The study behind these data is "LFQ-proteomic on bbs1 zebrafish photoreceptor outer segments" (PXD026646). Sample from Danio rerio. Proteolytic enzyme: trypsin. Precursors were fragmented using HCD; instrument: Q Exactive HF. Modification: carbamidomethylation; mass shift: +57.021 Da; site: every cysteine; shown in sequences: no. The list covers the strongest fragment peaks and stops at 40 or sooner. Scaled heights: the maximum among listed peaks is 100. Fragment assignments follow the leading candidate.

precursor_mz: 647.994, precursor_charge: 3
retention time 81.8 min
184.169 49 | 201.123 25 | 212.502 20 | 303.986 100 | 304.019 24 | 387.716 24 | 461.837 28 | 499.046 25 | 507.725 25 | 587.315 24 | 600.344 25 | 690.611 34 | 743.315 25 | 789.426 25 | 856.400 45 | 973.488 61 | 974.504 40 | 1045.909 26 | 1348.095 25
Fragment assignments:
- y9+, 973.488
- y11++, 600.344
- b6+, 743.315
- b7+, 856.400
Proposed peptides: {"QQNWDALIGGDQLVEQK": 0.60}
Measured neutral mass: 1940.960 Da